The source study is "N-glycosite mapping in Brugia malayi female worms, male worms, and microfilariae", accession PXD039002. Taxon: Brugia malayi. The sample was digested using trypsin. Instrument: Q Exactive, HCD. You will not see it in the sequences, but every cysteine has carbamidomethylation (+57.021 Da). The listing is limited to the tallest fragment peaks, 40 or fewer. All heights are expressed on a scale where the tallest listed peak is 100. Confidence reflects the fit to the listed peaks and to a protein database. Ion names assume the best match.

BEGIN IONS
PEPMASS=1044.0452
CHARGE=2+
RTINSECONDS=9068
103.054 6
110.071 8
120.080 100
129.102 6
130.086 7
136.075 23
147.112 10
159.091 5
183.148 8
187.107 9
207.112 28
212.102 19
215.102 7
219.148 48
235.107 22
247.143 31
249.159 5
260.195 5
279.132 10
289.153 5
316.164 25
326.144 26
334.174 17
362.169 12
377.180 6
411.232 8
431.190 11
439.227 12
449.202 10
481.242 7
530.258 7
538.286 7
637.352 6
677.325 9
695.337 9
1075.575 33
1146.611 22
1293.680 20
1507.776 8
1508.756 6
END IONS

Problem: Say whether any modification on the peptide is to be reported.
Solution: No modification to report.

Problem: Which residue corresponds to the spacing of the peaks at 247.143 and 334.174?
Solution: The spacing comes out at 87.031. That corresponds to serine (S), residue mass 87.032.

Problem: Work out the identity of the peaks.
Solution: y_1 +K (147.11), y_2 +I (260.20), y_4 +DY (538.29), y_5 +V (637.35), y_9 (1075.58), y_10 +A (1146.61), y_11 +F (1293.68), y_13 +DV (1507.78), b_2 +FV (247.14), b_3 +S (334.17), b_4 +F (481.24), b_6 +VD (695.34), y_1-H2O (129.10), y_1-NH3 (130.09), b_3-H2O (316.16), b_6-H2O (677.33), a_2 (219.15), internal VS (187.11), internal SF-CO (207.11), internal PN (212.10), internal VD (215.10), internal SF (235.11), internal PNN (326.14), internal FVD (362.17), internal PNNI (439.23), internal SFVD (449.20), imm F (120.08), imm Y (136.08)

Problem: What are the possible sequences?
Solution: {"FVSFVDVFAPNNIVDYIK": 0.99}

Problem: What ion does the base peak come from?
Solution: The identity of the m/z 120.080 peak is imm F: the immonium ion of phenylalanine.

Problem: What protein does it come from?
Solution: Bm9218 (Bm9218, A0A0K0JYI2), residues 112 to 129.